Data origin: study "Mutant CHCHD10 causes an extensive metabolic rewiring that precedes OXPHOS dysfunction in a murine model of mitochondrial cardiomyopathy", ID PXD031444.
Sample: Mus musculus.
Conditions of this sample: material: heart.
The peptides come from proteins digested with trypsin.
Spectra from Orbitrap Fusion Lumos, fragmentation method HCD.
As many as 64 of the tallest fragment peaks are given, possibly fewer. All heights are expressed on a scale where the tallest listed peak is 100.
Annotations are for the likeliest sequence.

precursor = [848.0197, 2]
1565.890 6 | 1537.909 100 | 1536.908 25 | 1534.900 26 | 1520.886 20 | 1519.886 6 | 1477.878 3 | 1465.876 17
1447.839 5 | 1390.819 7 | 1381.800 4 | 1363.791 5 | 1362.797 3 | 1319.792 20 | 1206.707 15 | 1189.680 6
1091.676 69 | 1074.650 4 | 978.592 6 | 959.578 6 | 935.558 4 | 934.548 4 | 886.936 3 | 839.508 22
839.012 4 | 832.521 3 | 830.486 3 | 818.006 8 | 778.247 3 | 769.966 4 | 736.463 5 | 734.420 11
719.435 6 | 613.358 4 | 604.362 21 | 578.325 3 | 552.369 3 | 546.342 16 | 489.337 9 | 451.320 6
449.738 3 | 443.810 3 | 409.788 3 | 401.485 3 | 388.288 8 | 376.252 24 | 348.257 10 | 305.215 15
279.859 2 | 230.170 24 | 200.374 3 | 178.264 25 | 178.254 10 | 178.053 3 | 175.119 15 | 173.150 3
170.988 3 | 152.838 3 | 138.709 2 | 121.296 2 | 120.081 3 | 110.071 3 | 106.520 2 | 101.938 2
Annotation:
* 1091.676 = y6
* 376.252 = b1
* 839.508 = precursor-NH3 2+
* 604.362 = b3
* 1319.792 = y8
* 546.342 = y6 2+
* 305.215 = intact tag
* 1206.707 = y7
* 175.119 = y1
* 348.257 = a1
* 489.337 = b2
* 719.435 = y3-NH3
* 978.592 = y5
* 959.578 = b6
* 1189.680 = y7-NH3
* 736.463 = y3
* 1074.650 = y6-NH3
* 839.012 = precursor-H2O 2+
* 832.521 = y4-NH3
Candidate peptides:
1. [TMTpro]-AIDLEIK[TMTpro]ER | firm
PTMs: a TMTpro tag on the N-terminus and a TMTpro tag on K7
Intensity explained: 41%
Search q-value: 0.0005
Protein match: Nexilin (Nexn, Q7TPW1)
Residues: 407-415
Species: Mus musculus